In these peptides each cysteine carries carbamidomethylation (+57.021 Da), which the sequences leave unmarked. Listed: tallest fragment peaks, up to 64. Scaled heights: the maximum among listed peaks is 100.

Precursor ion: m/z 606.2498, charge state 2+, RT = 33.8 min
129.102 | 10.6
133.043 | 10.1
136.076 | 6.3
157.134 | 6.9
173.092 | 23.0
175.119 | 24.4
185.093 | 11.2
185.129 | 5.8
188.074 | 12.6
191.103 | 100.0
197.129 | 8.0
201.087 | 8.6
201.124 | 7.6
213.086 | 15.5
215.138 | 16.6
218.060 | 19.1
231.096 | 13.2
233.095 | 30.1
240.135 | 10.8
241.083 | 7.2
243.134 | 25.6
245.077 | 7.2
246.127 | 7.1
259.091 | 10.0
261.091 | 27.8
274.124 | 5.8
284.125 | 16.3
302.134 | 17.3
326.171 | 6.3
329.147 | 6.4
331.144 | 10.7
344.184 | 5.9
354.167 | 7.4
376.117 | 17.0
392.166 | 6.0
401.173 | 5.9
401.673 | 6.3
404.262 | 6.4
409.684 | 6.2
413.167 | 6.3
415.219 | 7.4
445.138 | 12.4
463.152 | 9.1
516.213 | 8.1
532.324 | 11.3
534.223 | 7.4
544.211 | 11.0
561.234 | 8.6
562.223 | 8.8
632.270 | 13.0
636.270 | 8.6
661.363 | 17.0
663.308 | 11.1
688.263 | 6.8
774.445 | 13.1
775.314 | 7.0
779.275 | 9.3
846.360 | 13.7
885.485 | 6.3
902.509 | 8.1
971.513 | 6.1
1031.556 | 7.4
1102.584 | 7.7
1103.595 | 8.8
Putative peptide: MEDSVGCLETA [almost certain]
Modifications: only the fixed ones; Formula: C47H78N12O21S2; Monoisotopic mass: 1210.4846 Da; Error: +0.4 ppm; Taxon: Homo sapiens; Order taken from the database: M1-E2, G6-C7, L8-E9, T10-A11
Ion assignments: 133.04 = immonium C(cam), 173.09 = y2-H2O, 191.10 = y2, 233.10 = a2, 261.09 = b2, 302.13 = y3-H2O, 326.17 = int. LET-H2O, 331.14 = int. GCL, 344.18 = int. LET, 376.12 = b3, 415.22 = y4-H2O, 445.14 = b4-H2O, 463.15 = b4, 534.22 = a5, 544.21 = b5-H2O, 562.22 = b5, 632.27 = y6-H2O, 779.28 = b7

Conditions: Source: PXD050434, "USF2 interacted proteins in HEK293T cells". Species: Homo sapiens. Enzyme: trypsin. The mass spectrometer used was Orbitrap Exploris 240, with HCD as the fragmentation method.